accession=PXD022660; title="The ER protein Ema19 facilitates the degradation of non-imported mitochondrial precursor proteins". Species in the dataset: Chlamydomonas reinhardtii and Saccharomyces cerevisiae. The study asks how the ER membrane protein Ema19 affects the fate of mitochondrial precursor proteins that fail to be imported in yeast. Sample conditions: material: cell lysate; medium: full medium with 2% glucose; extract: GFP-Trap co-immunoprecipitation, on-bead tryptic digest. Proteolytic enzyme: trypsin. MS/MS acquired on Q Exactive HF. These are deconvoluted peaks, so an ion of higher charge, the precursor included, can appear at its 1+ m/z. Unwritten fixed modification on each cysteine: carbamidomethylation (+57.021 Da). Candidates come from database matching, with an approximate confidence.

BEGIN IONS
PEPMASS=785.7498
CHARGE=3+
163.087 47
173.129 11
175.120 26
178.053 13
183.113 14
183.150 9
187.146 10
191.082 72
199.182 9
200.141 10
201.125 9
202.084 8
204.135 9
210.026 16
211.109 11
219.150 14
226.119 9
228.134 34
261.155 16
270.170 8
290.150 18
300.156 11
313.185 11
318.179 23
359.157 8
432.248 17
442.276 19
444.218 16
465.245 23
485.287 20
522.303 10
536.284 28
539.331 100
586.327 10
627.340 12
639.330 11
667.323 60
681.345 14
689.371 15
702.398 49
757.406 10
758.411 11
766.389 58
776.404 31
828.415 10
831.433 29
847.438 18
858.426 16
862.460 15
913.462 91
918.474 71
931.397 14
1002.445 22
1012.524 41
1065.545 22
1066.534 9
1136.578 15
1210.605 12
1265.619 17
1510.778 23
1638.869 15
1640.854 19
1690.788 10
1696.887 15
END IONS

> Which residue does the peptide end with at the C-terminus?
Lysine (K).

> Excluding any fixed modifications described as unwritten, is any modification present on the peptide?
No, none.

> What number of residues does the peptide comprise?
The peptide has 23 residues.

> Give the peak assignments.
200.141 [a2], 204.135 [y2], 211.109 [b2-NH3], 228.134 [b2], 261.155 [y3], 318.179 [y4], 465.245 [y5], 536.284 [y6], 667.323 [y7], 766.389 [y8], 913.462 [y9], 1012.524 [y10], 1510.778 [y15], 1638.869 [y16]

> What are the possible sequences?
#1 INSSTTIKPTATQVFVMAFGGGK (secure, 99%)